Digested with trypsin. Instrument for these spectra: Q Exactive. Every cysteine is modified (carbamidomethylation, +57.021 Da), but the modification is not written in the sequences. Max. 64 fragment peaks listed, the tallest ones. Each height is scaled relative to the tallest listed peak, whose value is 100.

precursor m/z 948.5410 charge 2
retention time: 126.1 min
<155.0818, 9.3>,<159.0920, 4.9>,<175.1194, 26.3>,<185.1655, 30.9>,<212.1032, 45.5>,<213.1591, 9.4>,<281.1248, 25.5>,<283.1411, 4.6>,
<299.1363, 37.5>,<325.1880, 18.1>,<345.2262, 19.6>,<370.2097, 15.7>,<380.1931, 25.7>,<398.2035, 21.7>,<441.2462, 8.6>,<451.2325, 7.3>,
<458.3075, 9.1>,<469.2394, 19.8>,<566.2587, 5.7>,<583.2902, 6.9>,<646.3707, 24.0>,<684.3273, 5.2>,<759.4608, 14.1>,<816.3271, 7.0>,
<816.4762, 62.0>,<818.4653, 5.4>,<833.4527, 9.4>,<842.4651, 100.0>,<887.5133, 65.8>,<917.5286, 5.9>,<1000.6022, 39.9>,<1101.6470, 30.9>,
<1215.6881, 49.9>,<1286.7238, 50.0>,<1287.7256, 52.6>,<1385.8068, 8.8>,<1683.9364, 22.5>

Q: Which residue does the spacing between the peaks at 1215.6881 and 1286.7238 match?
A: Observed difference: 71.0357. Matching residue: alanine (A). Residue mass: 71.0371.

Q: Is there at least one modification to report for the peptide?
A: None to report.

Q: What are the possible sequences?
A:
- LVPGGSVANTLAGLGMLGLR (secure)

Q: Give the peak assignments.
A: y18 2+ = 842.4651 | y9 = 887.5133 | y8 = 816.4762 | y13 13C = 1287.7256 | y13 = 1286.7238 | y12 = 1215.6881 | int PGG = 212.1032 | y10 = 1000.6022 | int PGGS = 299.1363 | a2 = 185.1655 | y11 = 1101.6470 | y1 = 175.1194 | y6 = 646.3707 | y18 = 1683.9364 | int PGGSV = 398.2035 | int PGGSVA = 469.2394 | y3 = 345.2262 | y7 = 759.4608 | y18-H2O 2+ = 833.4527 | b2 = 213.1591 | int PG = 155.0818 | y4 = 458.3075 | y14 = 1385.8068

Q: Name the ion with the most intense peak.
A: The ion y18 2+ accounts for m/z 842.4651: the last 18 residues (PGGSVANTLAGLGMLGLR), charge 2+.

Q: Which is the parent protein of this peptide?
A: PfkB domain protein (Pden_2872, A1B612), residues 61 to 80.

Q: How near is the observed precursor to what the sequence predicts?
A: The m/z should be 948.5404 in theory, so the error is +0.6 ppm.